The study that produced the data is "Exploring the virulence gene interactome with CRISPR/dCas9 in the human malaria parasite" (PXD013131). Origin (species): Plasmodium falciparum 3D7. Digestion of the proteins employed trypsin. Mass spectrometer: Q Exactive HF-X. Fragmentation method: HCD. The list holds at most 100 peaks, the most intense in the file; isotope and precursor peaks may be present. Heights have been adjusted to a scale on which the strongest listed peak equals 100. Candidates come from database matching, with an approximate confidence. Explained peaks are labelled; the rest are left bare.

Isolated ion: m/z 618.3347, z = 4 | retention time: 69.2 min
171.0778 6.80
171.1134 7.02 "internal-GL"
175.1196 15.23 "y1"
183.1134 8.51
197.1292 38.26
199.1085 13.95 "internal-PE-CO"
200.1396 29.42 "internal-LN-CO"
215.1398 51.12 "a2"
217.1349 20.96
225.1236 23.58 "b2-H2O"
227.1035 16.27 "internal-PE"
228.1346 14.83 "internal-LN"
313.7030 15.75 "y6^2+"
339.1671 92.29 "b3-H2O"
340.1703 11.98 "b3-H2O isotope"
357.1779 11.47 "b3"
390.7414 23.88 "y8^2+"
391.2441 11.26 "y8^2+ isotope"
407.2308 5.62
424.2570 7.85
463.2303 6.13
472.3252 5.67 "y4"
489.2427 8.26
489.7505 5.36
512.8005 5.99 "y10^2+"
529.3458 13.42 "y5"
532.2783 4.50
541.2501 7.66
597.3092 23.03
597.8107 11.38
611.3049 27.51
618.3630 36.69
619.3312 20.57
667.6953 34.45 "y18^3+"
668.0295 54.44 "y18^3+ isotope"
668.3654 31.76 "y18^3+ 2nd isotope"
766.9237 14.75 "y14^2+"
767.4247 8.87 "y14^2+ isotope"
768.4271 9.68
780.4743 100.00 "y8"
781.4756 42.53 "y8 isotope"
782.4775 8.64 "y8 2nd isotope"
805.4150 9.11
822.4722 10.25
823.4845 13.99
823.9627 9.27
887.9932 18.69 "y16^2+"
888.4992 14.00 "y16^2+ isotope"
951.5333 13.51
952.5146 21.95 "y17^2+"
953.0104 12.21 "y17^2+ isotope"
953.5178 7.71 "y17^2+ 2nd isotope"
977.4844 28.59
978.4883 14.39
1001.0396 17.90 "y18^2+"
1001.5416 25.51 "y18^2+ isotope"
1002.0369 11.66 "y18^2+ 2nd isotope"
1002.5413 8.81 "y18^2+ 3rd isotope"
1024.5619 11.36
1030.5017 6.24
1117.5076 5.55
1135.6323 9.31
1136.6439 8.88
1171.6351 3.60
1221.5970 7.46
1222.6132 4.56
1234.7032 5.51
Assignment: ELNLPEEITNRHPFPGPGLAIR (prob. 99%)
Modified residues: none; Molecular formula: C111H176N32O32; Precursor mass error: -1.3 ppm; Share of listed intensity explained: 66%; Organism: Plasmodium falciparum; Precursor neutral mass: 2469.310 Da